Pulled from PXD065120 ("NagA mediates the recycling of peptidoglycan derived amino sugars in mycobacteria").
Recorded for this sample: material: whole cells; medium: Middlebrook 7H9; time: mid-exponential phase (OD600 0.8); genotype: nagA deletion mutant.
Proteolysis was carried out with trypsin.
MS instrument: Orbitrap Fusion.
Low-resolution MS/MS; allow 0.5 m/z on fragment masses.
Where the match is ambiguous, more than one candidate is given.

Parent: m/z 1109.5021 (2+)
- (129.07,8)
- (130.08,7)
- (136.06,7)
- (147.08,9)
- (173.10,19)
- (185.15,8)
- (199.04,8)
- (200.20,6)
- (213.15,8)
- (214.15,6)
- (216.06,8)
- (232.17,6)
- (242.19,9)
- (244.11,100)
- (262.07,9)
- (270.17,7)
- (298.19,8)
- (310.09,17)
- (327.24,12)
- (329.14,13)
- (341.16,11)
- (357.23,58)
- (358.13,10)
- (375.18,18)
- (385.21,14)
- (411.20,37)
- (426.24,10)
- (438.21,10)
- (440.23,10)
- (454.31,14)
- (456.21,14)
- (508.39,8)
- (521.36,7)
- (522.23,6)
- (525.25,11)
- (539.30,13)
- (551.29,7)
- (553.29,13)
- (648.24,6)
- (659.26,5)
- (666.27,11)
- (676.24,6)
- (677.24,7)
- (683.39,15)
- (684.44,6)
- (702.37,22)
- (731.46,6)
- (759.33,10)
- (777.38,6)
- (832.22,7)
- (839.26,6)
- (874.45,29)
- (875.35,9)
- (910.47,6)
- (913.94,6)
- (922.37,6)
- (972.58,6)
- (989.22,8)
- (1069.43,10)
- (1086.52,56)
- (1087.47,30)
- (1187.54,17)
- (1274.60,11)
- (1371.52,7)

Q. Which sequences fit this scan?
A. DGALVNLM(ox)NSTPDGDYQTYK
Certainty: very high

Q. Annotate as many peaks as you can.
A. {"129.07": "y1-H2O", "136.06": "immonium Y", "147.08": "y1", "173.10": "b2", "216.06": "a3", "244.11": "b3", "310.09": "y2", "329.14": "a4", "357.23": "b4", "358.13": "b4 iso1", "411.20": "y3", "438.21": "b5-H2O", "456.21": "b5", "521.36": "y4-H2O", "539.30": "y4", "553.29": "b6-NH3", "666.27": "b7-NH3", "683.39": "b7", "702.37": "y5", "759.33": "y13-H2O(2+)", "874.45": "y7", "875.35": "y7 iso1", "1069.43": "y9-NH3", "1086.52": "y9", "1087.47": "y9 iso1", "1187.54": "y10", "1274.60": "y11", "1371.52": "y12-NH3"}

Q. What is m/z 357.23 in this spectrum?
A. That's b4 at m/z 357.23, in other words the first 4 residues (DGAL), charge 1+.